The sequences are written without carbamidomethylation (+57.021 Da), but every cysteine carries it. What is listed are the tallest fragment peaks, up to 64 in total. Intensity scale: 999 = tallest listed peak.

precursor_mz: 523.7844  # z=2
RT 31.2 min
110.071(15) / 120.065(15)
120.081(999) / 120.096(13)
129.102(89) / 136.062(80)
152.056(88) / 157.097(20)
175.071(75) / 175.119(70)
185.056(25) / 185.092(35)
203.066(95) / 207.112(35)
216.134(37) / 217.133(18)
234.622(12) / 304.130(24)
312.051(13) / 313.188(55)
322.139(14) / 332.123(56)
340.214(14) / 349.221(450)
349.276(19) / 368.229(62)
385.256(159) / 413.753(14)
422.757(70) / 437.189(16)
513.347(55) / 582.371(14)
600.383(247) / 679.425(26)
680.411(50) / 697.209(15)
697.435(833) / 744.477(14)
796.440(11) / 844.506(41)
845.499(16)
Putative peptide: DSFPSKPIR (0.99)
Formula: C47H75N13O14; Calculated mass: 1045.5556 Da; Mass error: -1.3 ppm; Intensity explained: 88%; Source protein: Extra-cytoplasmic Solute Receptor (bug, Q1LQA1); Position in protein: 31-39; Species: Cupriavidus metallidurans; Order not shown by the fragments: D1-S2, P7-I8
Explained peaks: 120.081: imm F | 697.435: y6 | 349.221: y6^2+ | 600.383: y5 | 385.256: y3 | 203.066: b2 | 175.071: a2 | 422.757: y7^2+ | 175.119: y1 | 368.229: y3-17 | 332.123: b3-18 | 313.188: internal PSK | 513.347: y4 | 680.411: y6-17 | 844.506: y7 | 216.134: internal SK | 185.092: internal PS | 679.425: y6-18 | 185.056: b2-18 | 157.097: internal PS-28 | 582.371: y5-18 | 413.753: y7-18^2+ | 322.139: a3 | 340.214: y6-18^2+

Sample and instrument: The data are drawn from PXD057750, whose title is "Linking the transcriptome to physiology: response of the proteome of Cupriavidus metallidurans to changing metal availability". The origin of the sample is Cupriavidus metallidurans CH34. Recorded for this sample: medium: Tris-buffered mineral salt medium with sodium gluconate. Proteins were cut into peptides with trypsin. MS2 spectra: HCD, acquired on Orbitrap Exploris 480.